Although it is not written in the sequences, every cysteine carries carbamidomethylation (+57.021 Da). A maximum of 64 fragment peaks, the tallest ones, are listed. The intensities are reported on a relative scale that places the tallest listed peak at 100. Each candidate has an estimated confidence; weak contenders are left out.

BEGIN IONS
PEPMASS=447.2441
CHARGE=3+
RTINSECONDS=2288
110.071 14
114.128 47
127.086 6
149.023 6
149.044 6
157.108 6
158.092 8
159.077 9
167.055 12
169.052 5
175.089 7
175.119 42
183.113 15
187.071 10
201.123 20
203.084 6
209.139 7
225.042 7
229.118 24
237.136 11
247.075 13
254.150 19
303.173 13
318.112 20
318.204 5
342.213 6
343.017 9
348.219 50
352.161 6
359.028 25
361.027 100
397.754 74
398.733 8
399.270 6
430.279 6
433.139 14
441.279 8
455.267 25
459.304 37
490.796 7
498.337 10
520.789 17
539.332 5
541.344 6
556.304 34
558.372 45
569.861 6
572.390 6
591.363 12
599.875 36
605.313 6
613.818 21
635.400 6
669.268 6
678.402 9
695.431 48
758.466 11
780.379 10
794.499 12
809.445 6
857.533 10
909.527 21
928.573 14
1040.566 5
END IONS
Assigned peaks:
175.119,y1
459.304,y4
558.372,y5
695.431,y6
348.219,y6²⁺
794.499,y7
397.754,y7²⁺
909.527,y8
455.267,y8²⁺
1040.566,y9
520.789,y9²⁺
556.304,y10²⁺
613.818,y11²⁺
229.118,b2
157.108,y1-H2O
158.092,y1-NH3
541.344,y5-NH3
678.402,y6-NH3
201.123,a2
159.077,int(DA-CO)
175.089,int(AM-CO)
187.071,int(DA)
203.084,int(AM)
209.139,int(VH-CO)
237.136,int(VH)
247.075,int(MD)
318.112,int(DAM)
352.161,int(DVH)
433.139,int(DAMD)
110.071,Imm-H
What it could be:
  IDAMDVHVK[+28.0313]AGR (0.90)
Modified residues: dimethylation on K9
Elemental formula: C57H98N18O17S
Mass error: +2.0 ppm
Share of listed intensity explained: 57%
Backbone bonds with an ion: 9 of 11
From protein: Prolow-density lipoprotein receptor-related protein 1 (Lrp1, Q91ZX7)
Residues: 3903-3914
Precursor neutral mass: 1338.710 Da
Stretches of unproven order: K9-G11

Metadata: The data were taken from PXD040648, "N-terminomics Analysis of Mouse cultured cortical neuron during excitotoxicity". The sample derives from Mus musculus. Conditions of this sample: strain: C57BL/6; material: primary cortical neurons (embryonic, 7 days in vitro); medium: neurobasal medium with B27; extract: N-terminal peptide enrichment (TAILS); fraction: fraction 2. The digest was prepared with trypsin. The mass spectrometer used was LTQ Orbitrap, with HCD as the fragmentation method.